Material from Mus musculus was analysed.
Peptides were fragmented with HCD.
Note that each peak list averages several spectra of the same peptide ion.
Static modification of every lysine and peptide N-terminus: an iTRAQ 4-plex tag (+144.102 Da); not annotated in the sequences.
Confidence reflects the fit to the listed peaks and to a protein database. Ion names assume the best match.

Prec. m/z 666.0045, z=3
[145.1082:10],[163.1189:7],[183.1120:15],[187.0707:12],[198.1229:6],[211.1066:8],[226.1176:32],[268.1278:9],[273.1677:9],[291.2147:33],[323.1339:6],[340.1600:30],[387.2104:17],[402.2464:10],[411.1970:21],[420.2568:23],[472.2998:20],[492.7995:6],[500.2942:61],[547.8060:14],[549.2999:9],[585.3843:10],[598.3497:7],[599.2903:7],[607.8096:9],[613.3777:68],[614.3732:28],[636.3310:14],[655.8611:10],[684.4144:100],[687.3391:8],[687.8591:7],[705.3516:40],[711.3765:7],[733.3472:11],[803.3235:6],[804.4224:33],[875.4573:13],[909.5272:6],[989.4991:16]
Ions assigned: 291.2147 [y1+], 420.2568 [y2+], 549.2999 [y3+], 636.3310 [y4+], 803.3235 [y5+], 273.1677 [b1+], 387.2104 [b2+], 500.2942 [b3+], 613.3777 [b4+], 684.4144 [b5+], 909.5272 [b7+], 402.2464 [y2-H2O+], 705.3516 [y5-H3PO4+], 804.4224 [y6-H3PO4+], 875.4573 [y7-H3PO4+], 989.4991 [y8-H3PO4+], 607.8096 [y10-H3PO4++], 472.2998 [a3+], 585.3843 [a4+], 198.1229 [int PQ-CO], 226.1176 [int PQ], 340.1600 [int PQN], 411.1970 [int APQN], 145.1082 [cleaved tag], 614.3732 [b4+ isotope]
Best hit: QNLLAPQNAVS[+79.9663]SEEK, probability 90%; QNLLAPQNAVSS[+79.9663]EEK, probability 10%
These differ only in where the modification sits.
Modified residues: phosphorylation on S11 | Formula: C76[13C]6H139N22[15N]2O31P | Calculated mass: 1994.9918 Da | Matched intensity: 82% | Backbone bonds with an ion: 11 of 14